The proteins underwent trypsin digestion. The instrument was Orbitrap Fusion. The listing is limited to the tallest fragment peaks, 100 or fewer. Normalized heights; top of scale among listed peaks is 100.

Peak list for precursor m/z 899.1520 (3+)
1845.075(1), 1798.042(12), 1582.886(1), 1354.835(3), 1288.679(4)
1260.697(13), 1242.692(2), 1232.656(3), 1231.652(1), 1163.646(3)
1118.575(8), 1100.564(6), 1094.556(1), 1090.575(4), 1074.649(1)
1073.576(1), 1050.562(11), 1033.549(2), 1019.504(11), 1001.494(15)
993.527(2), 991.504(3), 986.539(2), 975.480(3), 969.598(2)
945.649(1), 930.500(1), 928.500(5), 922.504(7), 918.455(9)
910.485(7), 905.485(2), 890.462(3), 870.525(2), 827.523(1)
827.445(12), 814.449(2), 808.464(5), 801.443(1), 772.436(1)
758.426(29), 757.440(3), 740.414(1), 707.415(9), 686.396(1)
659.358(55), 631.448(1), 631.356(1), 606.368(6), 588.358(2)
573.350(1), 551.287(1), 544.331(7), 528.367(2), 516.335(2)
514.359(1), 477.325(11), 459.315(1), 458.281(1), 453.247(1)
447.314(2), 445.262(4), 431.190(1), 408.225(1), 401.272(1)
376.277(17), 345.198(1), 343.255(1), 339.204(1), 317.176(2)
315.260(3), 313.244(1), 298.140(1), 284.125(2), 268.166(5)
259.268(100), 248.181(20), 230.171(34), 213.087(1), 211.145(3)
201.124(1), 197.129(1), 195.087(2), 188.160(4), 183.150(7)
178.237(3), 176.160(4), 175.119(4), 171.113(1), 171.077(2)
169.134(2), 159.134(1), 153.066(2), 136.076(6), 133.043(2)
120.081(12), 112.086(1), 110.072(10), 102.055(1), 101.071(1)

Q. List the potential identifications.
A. [TMT6plex]-GTGVDVC[Carbamidomethyl]TVIGFPLGANTTETK[TMT6plex]
Est. probability: 0.99

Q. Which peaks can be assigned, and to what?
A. Imm-E = 102.06, Imm-F = 120.08, Imm-C(cam) = 133.04, int. IG = 171.11, int. PL-CO = 183.15, int. TV = 201.12, int. PL = 211.15, tag ion = 230.17, int. PLG = 268.17, int. PLGA = 339.20, y1 = 376.28, b3 = 445.26, y6-NH3++ = 453.25, y2-H2O = 459.32, y2 = 477.33, a4 = 516.34, b4 = 544.33, y3-H2O = 588.36, y3 = 606.37, b5 = 659.36, y4 = 707.42, b6-H2O = 740.41, b6 = 758.43, y5 = 808.46, a7 = 890.46, y6-NH3 = 905.49, b7 = 918.46, y6 = 922.50, a8 = 991.50, b8-H2O = 1001.49, b8 = 1019.50, y8 = 1050.56, a9 = 1090.58, b9-H2O = 1100.56, b9 = 1118.58, y9 = 1163.65, b10 = 1231.65, y10-H2O = 1242.69, y10 = 1260.70, b11 = 1288.68